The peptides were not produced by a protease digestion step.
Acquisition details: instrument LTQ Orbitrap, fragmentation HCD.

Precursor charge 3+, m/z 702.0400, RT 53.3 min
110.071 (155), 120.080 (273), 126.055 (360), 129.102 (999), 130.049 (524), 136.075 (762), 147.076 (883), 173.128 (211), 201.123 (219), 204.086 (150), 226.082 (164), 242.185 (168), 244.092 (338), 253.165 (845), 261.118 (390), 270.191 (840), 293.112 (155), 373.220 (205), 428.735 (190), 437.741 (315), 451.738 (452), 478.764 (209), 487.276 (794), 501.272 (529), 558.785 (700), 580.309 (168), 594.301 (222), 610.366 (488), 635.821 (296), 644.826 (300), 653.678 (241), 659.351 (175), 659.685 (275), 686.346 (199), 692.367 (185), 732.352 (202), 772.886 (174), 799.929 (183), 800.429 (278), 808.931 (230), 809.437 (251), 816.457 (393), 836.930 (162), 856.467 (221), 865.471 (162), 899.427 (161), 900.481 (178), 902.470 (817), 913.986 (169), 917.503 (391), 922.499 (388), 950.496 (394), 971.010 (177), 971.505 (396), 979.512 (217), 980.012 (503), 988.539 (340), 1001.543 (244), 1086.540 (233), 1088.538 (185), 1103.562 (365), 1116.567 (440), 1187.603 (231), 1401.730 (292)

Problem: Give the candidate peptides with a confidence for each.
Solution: LRPKDYEVDATLKSLNNQ - 99%

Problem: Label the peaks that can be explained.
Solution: 147.076 -> y_1 | 261.118 -> y_2 | 816.457 -> y_7 | 917.503 -> y_8 | 988.539 -> y_9 | 1103.562 -> y_10 | 270.191 -> b_2 | 610.366 -> b_5 | 902.470 -> b_7 | 451.738 -> b_7(2+) | 1001.543 -> b_8 | 501.272 -> b_8(2+) | 1116.567 -> b_9 | 558.785 -> b_9(2+) | 1187.603 -> b_10 | 594.301 -> b_10(2+) | 644.826 -> b_11(2+) | 1401.730 -> b_12 | 808.931 -> b_14(2+) | 865.471 -> b_15(2+) | 922.499 -> b_16(2+) | 979.512 -> b_17(2+) | 130.049 -> y_1-NH3 | 244.092 -> y_2-NH3 | 686.346 -> y_6-NH3 | 900.481 -> y_8-NH3 | 971.505 -> y_9-NH3 | 1086.540 -> y_10-NH3 | 253.165 -> b_2-NH3 | 635.821 -> b_11-H2O(2+) | 692.367 -> b_12-H2O(2+) | 799.929 -> b_14-H2O(2+) | 800.429 -> b_14-NH3(2+) | 856.467 -> b_15-H2O(2+) | 913.986 -> b_16-NH3(2+) | 971.010 -> b_17-NH3(2+) | 173.128 -> int(SL-CO) | 201.123 -> int(SL) | 242.185 -> int(LK) | 293.112 -> int(YE) | 732.352 -> int(PKDYEV) | 136.075 -> Imm-Y | 809.437 -> b_14(2+) isotope | 980.012 -> b_17(2+) isotope

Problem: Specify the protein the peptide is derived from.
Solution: Collagen alpha-2(I) chain (COL1A2, P08123), residues 1128 to 1145.

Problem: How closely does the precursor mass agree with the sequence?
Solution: Against the calculated m/z of 702.0393, the error is +1.0 ppm.